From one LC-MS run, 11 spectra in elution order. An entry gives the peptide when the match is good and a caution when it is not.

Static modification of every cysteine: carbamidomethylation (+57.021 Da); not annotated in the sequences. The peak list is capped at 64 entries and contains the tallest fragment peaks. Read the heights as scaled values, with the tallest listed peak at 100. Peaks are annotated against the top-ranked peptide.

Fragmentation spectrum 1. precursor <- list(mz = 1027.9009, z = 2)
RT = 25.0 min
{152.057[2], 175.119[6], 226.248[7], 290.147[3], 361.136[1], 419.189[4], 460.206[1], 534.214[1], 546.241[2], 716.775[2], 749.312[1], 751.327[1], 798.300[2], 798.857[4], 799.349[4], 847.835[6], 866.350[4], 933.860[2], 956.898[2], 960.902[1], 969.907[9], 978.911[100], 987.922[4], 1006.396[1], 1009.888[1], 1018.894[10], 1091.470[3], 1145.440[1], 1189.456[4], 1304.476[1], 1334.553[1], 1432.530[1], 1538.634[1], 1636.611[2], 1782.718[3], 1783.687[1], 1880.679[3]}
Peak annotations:
175.119: y1+
290.147: y2+
361.136: b4+
419.189: y3+
460.206: b5+
534.214: y4+
546.241: y10-H3PO4++
716.775: y13++
749.312: y14-H3PO4++
751.327: b8+
798.300: y14++
798.857: y15-H3PO4++
847.835: y15++
866.350: b9+
933.860: y17++
978.911: prec-H3PO4++
1018.894: prec-H2O++
1091.470: y10-H3PO4+
1189.456: y10+
1304.476: y11+
1334.553: y13-H3PO4+
1432.530: y13+
1538.634: b16-H3PO4+
1636.611: b16+
1782.718: b18-H3PO4+
1880.679: b18+
Ranking:
  TSGDVYGADTGSS(+79.97)RSDEDR, 30%
  TSGDVYGADTGS(+79.97)SRSDEDR, 30%
  TSGDVYGADT(+79.97)GSSRSDEDR, 20%
  TSGDVYGADTGSSRS(+79.97)DEDR, 20%

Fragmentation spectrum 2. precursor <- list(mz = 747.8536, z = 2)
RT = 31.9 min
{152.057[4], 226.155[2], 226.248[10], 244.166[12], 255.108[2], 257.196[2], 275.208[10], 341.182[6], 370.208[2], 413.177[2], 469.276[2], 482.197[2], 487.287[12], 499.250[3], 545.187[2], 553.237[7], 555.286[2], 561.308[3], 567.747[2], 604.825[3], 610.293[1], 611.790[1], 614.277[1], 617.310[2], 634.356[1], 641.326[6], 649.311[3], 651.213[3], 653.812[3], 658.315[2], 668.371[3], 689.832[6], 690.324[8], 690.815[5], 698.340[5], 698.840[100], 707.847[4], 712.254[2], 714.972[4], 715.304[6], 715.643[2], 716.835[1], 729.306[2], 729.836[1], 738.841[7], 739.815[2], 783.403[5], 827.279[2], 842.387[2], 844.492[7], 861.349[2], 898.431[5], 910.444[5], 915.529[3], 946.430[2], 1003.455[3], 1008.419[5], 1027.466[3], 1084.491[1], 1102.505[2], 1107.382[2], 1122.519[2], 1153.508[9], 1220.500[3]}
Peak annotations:
257.196: y2-H2O+
275.208: y2+
341.182: int. PDK
413.177: b4+
469.276: y4-H2O+
482.197: b5-H3PO4+
487.287: y4+
553.237: b10++
561.308: y10-H3PO4++
604.825: y11-H3PO4++
610.293: y10++
634.356: y5+
651.213: b6+
653.812: y11++
738.841: prec-H2O++
844.492: y7+
861.349: b8+
910.444: b9-H3PO4+
915.529: y8+
1008.419: b9+
1122.519: b11-H3PO4+
1220.500: b11+
Ranking:
  TSSHS(+79.97)APLFPDKK, 99%
PTMs: phosphorylation on S5; Bonds covered: 9 of 12; Residues the ladder does not order: T1-S2, P7-L8

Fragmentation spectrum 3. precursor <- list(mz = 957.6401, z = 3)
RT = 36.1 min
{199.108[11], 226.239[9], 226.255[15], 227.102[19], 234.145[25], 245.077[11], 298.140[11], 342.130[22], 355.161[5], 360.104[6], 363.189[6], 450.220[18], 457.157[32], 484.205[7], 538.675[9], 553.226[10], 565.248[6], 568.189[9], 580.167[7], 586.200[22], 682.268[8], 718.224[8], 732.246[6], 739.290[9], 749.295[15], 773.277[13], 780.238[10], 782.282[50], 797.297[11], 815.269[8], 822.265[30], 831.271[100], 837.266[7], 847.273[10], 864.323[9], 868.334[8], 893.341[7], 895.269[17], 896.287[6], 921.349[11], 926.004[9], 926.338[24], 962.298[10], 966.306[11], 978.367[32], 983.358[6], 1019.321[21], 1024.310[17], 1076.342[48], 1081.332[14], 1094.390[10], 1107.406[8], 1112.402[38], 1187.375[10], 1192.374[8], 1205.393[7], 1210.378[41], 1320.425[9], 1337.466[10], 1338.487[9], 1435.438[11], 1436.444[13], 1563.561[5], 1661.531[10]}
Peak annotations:
199.108: int. EP-CO
227.102: int. EP
234.145: y2+
245.077: int. ED
298.140: int. PAE
342.130: int. DEP
355.161: b4+
360.104: int. EDD
363.189: y3+
450.220: y4+
457.157: int. PEDD
484.205: b5+
538.675: y10++
553.226: b6-H3PO4+
565.248: y5+
580.167: int. PAES(+79.97)D
586.200: int. PEDDE
718.224: y13++
732.246: y6+
739.290: b8-H3PO4+
749.295: y7-H3PO4+
782.282: y15-H3PO4++
822.265: y15-H2O++
831.271: y15++
837.266: b8+
847.273: y7+
864.323: y8-H3PO4+
868.334: b9-H3PO4+
921.349: y9-H3PO4+
962.298: y8+
966.306: b9+
978.367: y10-H3PO4+
983.358: b10-H3PO4+
1019.321: y9+
1076.342: y10+
1081.332: b10+
1107.406: y11-H3PO4+
1112.402: b11-H3PO4+
1187.375: y11-H2O+
1192.374: b11-H2O+
1205.393: y11+
1210.378: b11+
1337.466: y13-H3PO4+
1338.487: b13-H3PO4+
1435.438: y13+
1436.444: y13+ isotope
1563.561: y15-H3PO4+
1661.531: y15+
Ranking:
  DAPAES(+79.97)DAEDEPEDDEGGDDS(+79.97)DSESK, 99%
PTMs: phosphorylation on S6 and phosphorylation on S21; Bonds covered: 17 of 25; Residues the ladder does not order: D1-A4, S6-A8, P12-E13, S25-K26

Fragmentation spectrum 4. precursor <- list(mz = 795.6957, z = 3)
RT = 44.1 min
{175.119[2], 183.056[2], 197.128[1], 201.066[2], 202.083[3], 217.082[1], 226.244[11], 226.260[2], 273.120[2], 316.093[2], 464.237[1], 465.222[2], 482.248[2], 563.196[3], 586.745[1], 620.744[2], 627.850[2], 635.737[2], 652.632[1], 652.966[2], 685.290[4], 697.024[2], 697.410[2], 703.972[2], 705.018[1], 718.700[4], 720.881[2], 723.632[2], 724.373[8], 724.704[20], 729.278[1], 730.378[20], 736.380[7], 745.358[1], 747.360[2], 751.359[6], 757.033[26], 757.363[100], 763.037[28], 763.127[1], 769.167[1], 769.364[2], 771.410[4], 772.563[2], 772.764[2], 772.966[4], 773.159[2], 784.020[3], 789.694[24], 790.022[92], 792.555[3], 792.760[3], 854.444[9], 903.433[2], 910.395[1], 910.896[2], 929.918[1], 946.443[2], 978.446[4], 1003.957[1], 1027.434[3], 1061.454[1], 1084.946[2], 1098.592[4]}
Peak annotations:
175.119: y1+
482.248: b4-H3PO4+
563.196: b4-NH3+
627.850: y11++
635.737: b10-NH3++
720.881: y13++
763.037: prec-H3PO4+++
771.410: y14++
789.694: prec-H2O+++
790.022: prec-NH3+++
854.444: y16-H3PO4++
903.433: y16++
1098.592: y10+
Ranking:
  QQRS(+79.97)PS(+79.97)TGERPSSQNSLPLR, 85%
PTMs: phosphorylation on S4 and phosphorylation on S6; Bonds covered: 6 of 19; Residues the ladder does not order: Q1-S4, P5-S6, G8-E9, P11-L19

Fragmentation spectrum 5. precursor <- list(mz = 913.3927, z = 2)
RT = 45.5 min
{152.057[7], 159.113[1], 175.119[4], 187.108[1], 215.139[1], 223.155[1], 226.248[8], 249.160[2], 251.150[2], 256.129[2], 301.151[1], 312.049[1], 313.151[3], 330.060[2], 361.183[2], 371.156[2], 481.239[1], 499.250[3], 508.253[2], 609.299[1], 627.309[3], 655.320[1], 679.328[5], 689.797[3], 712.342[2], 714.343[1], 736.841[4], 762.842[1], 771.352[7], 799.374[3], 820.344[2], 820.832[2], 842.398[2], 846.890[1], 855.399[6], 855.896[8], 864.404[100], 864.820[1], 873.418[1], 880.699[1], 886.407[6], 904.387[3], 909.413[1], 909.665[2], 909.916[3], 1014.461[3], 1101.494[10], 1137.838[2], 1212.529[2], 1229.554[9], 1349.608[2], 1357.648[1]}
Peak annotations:
159.113: a2+
175.119: y1+
187.108: b2+
256.129: b3-H3PO4+
361.183: y3+
371.156: b4-H3PO4+
499.250: b5-H3PO4+
508.253: y4+
627.309: b6-H3PO4+
655.320: y5+
679.328: y12++
712.342: y6+
714.343: b7-H3PO4+
736.841: y13++
771.352: y14-H3PO4++
799.374: y7+
820.344: y14++
842.398: b8-H3PO4+
864.404: prec-H3PO4++
886.407: y8+
904.387: prec-H2O++
1014.461: y9+
1101.494: y10+
1212.529: y11-NH3+
1229.554: y11+
1357.648: y12+
Ranking:
  SVS(+79.97)DKQSQSSGFFGER, 99%
PTMs: phosphorylation on S3; Bonds covered: 13 of 15; Residues the ladder does not order: S1-V2, G14-E15

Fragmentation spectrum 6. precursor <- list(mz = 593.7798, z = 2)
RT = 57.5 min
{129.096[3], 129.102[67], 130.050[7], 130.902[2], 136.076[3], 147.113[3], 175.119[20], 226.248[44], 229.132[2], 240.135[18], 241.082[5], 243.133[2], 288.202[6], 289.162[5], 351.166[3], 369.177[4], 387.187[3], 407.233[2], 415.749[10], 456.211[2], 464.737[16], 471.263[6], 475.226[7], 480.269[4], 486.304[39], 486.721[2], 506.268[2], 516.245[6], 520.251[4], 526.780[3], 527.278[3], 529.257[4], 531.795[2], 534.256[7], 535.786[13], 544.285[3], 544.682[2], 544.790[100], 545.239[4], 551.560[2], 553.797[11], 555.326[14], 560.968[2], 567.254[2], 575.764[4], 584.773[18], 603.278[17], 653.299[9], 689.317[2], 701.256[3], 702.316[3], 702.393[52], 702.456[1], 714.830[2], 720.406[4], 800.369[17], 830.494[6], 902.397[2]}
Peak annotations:
130.050: b1+
175.119: y1+
241.082: b2-H2O+
288.202: y2+
369.177: b3-H2O+
387.187: b3+
415.749: y7-H3PO4++
464.737: y7++
480.269: y8-H3PO4++
486.304: y4+
516.245: b4-H2O+
520.251: y8-H2O++
529.257: y8++
534.256: b4+
544.790: prec-H3PO4++
555.326: y5-H3PO4+
584.773: prec-H2O++
603.278: b5-H3PO4+
653.299: y5+
701.256: b5+
702.393: y6-H3PO4+
800.369: y6+
830.494: y7-H3PO4+
Ranking:
  (+42.01)-SEKFS(+79.97)PTLR, 99%
PTMs: acetylation on the N-terminus and phosphorylation on S5; Bonds covered: 7 of 8; Residues the ladder does not order: P6-T7

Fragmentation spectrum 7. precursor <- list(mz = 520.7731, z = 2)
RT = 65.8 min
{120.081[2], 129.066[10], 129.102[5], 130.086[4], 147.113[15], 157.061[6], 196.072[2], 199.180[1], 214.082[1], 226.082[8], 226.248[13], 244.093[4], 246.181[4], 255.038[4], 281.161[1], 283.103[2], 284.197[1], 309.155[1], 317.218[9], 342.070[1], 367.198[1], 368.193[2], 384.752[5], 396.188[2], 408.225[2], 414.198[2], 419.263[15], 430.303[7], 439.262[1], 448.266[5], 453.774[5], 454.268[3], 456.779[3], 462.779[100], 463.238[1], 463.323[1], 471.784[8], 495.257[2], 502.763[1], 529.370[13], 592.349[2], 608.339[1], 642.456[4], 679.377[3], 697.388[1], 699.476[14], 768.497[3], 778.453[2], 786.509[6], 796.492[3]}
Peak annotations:
129.102: y1-H2O+
130.086: y1-NH3+
147.113: y1+
157.061: b2-H3PO4+
244.093: b3-H3PO4+
246.181: y2+
255.038: b2+
284.197: int. VIA
317.218: y3+
342.070: b3+
384.752: y8-H2O++
414.198: b5-H3PO4+
430.303: y4+
471.784: prec-H3PO4++
529.370: y5+
642.456: y6+
697.388: b8-H3PO4+
699.476: y7+
768.497: y8-H2O+
786.509: y8+
Ranking:
  S(+79.97)SSGLVIAVK, 50%
  SS(+79.97)SGLVIAVK, 45%

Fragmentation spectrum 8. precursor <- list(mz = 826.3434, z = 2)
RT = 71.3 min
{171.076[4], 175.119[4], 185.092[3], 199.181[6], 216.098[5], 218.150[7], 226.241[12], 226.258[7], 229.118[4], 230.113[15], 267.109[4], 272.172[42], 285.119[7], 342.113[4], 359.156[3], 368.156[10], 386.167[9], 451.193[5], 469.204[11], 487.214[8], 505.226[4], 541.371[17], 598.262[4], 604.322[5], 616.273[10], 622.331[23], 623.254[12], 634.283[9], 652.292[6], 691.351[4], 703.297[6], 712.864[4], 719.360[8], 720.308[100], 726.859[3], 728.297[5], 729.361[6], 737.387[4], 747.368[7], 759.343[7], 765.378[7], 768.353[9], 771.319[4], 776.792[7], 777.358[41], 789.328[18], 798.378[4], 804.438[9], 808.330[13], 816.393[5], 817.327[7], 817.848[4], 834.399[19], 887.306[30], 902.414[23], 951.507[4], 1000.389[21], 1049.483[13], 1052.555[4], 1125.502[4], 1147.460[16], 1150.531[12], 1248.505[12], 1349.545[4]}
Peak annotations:
175.119: y1+
185.092: int. PS
216.098: b3+
272.172: y2+
285.119: b4-H2O+
386.167: b5-H2O+
487.214: b6-H2O+
505.226: b6+
622.331: y6-H3PO4+
623.254: y5+
634.283: b7-H2O+
652.292: b7+
720.308: y6+
737.387: a8+
747.368: b8-H2O+
765.378: b8+
777.358: prec-H3PO4++
789.328: y7-H3PO4+
834.399: b9-H3PO4+
887.306: y7+
902.414: y8-H3PO4+
1000.389: y8+
1049.483: y9-H3PO4+
1147.460: y9+
1150.531: y10-H3PO4+
1248.505: y10+
1349.545: y11+
Ranking:
  AGSSTTFLS(+79.97)PPSS(+79.97)PR, 95%
PTMs: phosphorylation on S9 and phosphorylation on S13; Bonds covered: 10 of 14; Residues the ladder does not order: A1-S3, P11-S13

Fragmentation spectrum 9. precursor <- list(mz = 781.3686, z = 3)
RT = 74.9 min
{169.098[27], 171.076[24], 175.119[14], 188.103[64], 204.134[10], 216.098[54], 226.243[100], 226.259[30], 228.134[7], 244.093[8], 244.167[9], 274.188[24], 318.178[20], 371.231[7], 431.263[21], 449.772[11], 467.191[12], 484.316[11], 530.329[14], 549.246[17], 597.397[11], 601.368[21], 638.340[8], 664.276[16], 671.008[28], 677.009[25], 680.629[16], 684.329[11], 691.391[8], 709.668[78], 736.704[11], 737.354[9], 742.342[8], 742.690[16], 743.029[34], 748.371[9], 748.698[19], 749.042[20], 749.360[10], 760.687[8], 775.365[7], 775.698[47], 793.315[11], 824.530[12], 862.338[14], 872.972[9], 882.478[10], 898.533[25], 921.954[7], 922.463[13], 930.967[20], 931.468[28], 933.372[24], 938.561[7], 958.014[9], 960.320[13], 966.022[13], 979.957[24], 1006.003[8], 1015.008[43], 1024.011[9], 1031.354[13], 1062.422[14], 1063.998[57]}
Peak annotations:
188.103: a2+
204.134: y2+
216.098: b2+
318.178: y3+
371.231: int. SLAV
431.263: y4+
449.772: y9++
530.329: y5+
601.368: y6+
709.668: y20+++
775.365: prec-H2O+++
898.533: y9+
930.967: y18-H3PO4++
931.468: y18-H3PO4++ isotope
979.957: y18++
1015.008: y20-H3PO4++
1063.998: y20++
Ranking:
  NTPAPSRIS(+79.97)GESS(+79.97)PSLAVINGK, 25%
  NTPAPS(+79.97)RISGESS(+79.97)PSLAVINGK, 20%
  NTPAPSRISGES(+79.97)S(+79.97)PSLAVINGK, 15%
  NTPAPSRIS(+79.97)GES(+79.97)SPSLAVINGK, 10%

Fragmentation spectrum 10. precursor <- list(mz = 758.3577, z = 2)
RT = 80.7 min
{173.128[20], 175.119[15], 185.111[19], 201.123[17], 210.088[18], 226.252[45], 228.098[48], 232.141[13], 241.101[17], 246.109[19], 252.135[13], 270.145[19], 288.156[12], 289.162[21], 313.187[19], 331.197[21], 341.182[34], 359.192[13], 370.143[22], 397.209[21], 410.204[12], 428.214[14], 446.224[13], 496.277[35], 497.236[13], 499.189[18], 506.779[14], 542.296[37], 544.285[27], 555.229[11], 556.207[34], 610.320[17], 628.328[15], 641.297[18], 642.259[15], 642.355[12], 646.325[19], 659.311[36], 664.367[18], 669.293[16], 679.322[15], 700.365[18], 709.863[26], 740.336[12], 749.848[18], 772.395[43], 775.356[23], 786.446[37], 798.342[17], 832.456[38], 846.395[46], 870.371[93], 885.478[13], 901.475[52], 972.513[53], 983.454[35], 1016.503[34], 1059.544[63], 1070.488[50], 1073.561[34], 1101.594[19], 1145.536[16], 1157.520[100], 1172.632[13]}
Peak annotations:
173.128: int. SI-CO
175.119: y1+
201.123: int. SI
228.098: b3-H2O+
246.109: b3+
270.145: int. SSI-H2O
288.156: int. SSI
289.162: y2+
331.197: a4+
341.182: b4-H2O+
359.192: b4+
428.214: b5-H2O+
446.224: b5+
544.285: y5-H3PO4+
555.229: y4+
628.328: b7-H2O+
642.259: y5+
659.311: y6-H3PO4+
679.322: y12++
749.848: prec-NH3++
772.395: y7-H3PO4+
870.371: y7+
885.478: y8-H3PO4+
972.513: y9-H3PO4+
983.454: y8+
1059.544: y10-H3PO4+
1070.488: y9+
1157.520: y10+
1172.632: y11-H3PO4+
Ranking:
  ASSISSLLDSS(+79.97)VNR, 80%
  ASSISSLLDS(+79.97)SVNR, 15%

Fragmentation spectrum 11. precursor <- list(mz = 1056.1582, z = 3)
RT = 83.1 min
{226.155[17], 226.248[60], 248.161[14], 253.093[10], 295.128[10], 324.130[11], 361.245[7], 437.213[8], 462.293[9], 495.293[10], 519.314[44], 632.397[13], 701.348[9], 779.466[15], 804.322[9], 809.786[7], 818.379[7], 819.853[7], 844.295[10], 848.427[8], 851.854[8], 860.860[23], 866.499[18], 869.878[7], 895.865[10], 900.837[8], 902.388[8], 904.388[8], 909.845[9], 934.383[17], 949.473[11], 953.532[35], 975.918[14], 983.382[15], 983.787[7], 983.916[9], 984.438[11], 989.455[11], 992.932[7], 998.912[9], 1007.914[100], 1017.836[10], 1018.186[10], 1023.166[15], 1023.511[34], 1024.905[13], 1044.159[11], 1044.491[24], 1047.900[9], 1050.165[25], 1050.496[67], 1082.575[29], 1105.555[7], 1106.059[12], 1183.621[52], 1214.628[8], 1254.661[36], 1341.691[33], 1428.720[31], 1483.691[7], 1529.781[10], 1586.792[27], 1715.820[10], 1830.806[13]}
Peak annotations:
226.155: int. PK
248.161: y2+
361.245: y3+
462.293: y4+
495.293: b5-H3PO4+
519.314: y5+
632.397: y6+
779.466: y7+
818.379: b7+
866.499: y8+
869.878: b16++
904.388: b17-H2O++
953.532: y9+
983.916: b19-NH3++
989.455: y28+++
1023.511: prec-H3PO4+++
1050.165: prec-H2O+++
1050.496: prec-H2O+++ isotope
1082.575: y10+
1183.621: y11+
1254.661: y12+
1341.691: y13+
1428.720: y14+
1483.691: y28++
1529.781: y15+
1586.792: y16+
1715.820: y17+
Ranking:
  LSPKS(+79.97)PQTNDTTTEGTSSATESSFIGTITK, 70%
  LS(+79.97)PKSPQTNDTTTEGTSSATESSFIGTITK, 25%

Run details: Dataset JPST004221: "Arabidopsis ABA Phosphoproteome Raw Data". The specimen is from Arabidopsis thaliana. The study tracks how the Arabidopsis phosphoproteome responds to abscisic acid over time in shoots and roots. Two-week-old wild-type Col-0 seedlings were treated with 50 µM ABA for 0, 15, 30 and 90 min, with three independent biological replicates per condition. Recorded for this sample: strain: Col-0; genotype: wild type; material: root; treatment: abscisic acid (ABA); dose: 50 µM; time: 0 min; extract: phosphopeptide enrichment (HAMMOC). enzyme=trypsin. The mass spectrometer used was Q Exactive, with HCD as the fragmentation method.